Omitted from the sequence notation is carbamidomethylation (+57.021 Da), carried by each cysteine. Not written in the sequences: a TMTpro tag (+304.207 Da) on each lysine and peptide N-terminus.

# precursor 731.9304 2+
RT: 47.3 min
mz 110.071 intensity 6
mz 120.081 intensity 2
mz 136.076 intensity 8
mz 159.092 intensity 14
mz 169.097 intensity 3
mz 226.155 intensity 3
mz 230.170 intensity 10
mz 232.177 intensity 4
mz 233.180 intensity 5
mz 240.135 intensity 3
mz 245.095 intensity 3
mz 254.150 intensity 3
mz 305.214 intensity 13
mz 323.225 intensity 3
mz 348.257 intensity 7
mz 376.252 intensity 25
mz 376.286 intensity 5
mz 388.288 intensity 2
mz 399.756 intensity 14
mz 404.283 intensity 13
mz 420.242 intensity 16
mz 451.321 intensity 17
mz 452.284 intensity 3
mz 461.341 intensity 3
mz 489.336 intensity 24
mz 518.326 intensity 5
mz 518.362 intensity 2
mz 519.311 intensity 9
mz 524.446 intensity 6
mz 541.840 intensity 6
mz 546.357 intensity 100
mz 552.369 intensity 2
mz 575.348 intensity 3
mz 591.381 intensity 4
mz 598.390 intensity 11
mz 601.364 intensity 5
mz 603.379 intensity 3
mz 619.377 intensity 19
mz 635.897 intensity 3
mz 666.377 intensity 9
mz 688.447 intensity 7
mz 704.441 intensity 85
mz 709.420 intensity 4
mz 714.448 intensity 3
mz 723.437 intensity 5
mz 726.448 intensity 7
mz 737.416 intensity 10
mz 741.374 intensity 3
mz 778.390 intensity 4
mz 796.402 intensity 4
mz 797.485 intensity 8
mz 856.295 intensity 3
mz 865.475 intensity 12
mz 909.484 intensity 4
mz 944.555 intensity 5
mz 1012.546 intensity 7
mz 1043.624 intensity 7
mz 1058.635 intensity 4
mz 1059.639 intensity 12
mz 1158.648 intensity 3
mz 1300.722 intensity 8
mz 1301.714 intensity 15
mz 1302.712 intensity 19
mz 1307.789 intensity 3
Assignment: DVFAQFK - 99%
Modifications: only the fixed ones | Chemical formula: C57[13C]14H109N11[15N]4O17 | Calculated mass: 1461.8477 Da | Measured neutral mass: 1461.846 Da | Termini: one end was not made by the enzyme | Stretches of unproven order: none
Assigned peaks: 120.081 imm F; 305.214 cleaved tag; 420.242 b1; 451.321 y1; 519.311 b2; 598.390 y2; 666.377 b3; 709.420 y3-NH3; 726.448 y3; 737.416 b4; 797.485 y4; 865.475 b5; 944.555 y5; 1012.546 b6; 1043.624 y6

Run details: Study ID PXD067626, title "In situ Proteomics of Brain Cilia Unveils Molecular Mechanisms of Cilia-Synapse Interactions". The origin of the sample is Mus musculus. Recorded for this sample: extract: streptavidin-enriched biotinylated proteins; fraction: fraction 6. Protease used: trypsin. Precursor fragmentation: HCD.